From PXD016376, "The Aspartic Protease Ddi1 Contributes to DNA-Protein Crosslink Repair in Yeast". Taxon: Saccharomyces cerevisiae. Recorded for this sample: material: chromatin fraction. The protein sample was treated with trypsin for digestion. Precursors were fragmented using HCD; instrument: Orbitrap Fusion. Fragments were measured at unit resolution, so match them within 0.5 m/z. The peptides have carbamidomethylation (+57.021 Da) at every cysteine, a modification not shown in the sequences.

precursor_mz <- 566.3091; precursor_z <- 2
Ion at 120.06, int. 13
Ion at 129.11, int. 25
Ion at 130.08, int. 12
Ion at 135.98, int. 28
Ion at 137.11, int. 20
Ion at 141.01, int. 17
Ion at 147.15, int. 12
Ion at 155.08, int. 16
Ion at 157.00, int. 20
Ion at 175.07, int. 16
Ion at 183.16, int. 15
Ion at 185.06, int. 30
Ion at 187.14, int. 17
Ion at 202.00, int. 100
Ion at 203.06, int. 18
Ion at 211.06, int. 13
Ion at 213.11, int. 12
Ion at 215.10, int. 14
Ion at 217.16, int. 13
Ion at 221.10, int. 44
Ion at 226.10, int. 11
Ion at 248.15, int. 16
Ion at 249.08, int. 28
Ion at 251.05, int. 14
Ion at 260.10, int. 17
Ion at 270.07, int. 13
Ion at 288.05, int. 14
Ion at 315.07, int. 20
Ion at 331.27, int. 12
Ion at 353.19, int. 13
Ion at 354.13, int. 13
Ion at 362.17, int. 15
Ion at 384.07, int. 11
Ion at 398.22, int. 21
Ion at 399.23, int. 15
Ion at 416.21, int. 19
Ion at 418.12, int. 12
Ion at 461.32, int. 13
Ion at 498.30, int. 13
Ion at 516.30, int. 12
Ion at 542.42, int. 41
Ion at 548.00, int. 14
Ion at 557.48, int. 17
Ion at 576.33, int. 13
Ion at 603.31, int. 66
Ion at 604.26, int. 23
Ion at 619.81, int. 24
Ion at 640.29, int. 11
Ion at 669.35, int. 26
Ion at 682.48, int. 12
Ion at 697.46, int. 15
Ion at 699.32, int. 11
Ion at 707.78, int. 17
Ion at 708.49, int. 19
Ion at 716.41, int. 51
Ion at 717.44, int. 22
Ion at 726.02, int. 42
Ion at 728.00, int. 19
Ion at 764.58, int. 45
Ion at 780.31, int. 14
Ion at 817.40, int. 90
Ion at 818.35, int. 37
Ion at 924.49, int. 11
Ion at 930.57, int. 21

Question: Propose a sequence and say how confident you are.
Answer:
1. SNITISNAVGR - 99%

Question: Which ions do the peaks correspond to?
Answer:
ion	m/z
y1	175.07
b2-NH3	185.06
b2	202.00
y2-NH3	215.10
b3	315.07
y3	331.27
b4-H2O	398.22
b4	416.21
y5	516.30
prec-H2O++	557.48
y6	603.31
y6 isotope	604.26
y7-NH3	699.32
y7	716.41
y7 isotope	717.44
y8	817.40
y8 isotope	818.35
y9	930.57

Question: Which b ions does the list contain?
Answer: b2, b3 and b4.